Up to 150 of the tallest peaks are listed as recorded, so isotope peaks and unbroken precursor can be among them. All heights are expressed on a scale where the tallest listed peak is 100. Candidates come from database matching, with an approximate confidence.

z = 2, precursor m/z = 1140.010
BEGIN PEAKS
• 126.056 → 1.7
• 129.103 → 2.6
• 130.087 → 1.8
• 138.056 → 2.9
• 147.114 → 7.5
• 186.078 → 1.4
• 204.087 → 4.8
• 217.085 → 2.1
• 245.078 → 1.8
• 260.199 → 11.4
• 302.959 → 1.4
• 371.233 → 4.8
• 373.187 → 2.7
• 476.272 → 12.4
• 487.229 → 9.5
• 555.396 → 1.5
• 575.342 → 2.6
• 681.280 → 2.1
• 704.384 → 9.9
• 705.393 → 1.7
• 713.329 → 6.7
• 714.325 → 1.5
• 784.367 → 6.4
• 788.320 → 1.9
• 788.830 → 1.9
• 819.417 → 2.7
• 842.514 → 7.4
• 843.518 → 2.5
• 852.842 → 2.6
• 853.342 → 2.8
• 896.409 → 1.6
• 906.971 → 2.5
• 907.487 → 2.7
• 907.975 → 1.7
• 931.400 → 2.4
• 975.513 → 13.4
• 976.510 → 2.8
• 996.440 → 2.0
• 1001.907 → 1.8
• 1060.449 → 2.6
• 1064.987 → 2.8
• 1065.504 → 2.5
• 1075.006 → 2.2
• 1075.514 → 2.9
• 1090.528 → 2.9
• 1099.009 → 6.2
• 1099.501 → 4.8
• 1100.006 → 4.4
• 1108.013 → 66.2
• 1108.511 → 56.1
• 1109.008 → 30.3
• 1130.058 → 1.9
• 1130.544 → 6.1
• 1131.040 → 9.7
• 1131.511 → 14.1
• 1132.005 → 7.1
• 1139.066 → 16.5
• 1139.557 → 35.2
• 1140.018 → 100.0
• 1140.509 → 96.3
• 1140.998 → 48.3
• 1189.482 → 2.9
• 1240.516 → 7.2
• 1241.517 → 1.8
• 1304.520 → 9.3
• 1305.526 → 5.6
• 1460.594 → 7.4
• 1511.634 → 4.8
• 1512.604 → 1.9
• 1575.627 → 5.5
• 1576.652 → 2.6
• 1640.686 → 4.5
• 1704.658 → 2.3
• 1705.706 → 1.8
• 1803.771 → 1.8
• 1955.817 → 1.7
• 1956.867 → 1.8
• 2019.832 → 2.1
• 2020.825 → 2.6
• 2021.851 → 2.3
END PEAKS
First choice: RSENPEAM(+15.99)EEDGVDEVSEIK
How sure: 99%
Modified residues: oxidation on M8; Formula: C91H147N25O41S; Calculated mass: 2277.9907 Da; Cleavages seen: 15 of 19; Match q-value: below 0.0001; Order not shown by the fragments: R1-E3, P5-E6, S17-E18
Labelled peaks: {"147.114": "y1", "260.199": "y2", "476.272": "y4", "575.342": "y5", "704.384": "y6", "819.417": "y7", "975.513": "y9", "1090.528": "y10", "373.187": "b3", "487.229": "b4", "713.329": "b6", "784.367": "b7", "931.400": "b8", "1060.449": "b9", "1189.482": "b10", "1304.520": "b11", "681.280": "b12++", "1460.594": "b13", "1575.627": "b14", "788.320": "b14++", "1704.658": "b15", "852.842": "b15++", "1803.771": "b16", "2019.832": "b18", "129.103": "y1-H2O", "130.087": "y1-NH3", "371.233": "y3-H2O", "996.440": "b9-CH4SO", "1240.516": "b11-CH4SO", "1511.634": "b14-CH4SO", "1640.686": "b15-CH4SO", "1955.817": "b18-CH4SO", "1001.907": "b18-NH3++", "1108.013": "precursor-CH4SO++", "1131.511": "precursor-NH3++", "1140.018": "precursor++", "217.085": "int. SE", "245.078": "int. ED", "705.393": "y6 iso1", "853.342": "b15++ iso1", "976.510": "y9 iso1", "1108.511": "precursor-CH4SO++ iso1", "1109.008": "precursor-CH4SO++ iso2", "1132.005": "precursor-NH3++ iso1", "1241.517": "b11-CH4SO iso1", "1305.526": "b11 iso1", "2020.825": "b18 iso1"}

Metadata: Sample species: Arabidopsis thaliana. Conditions of this sample: strain: Col-0; genotype: wild type; material: seedlings (cotyledons); treatment: lincomycin; time: 6 days after sowing; extract: soluble protein fraction. The digest was prepared with trypsin. Instrument: Q Exactive.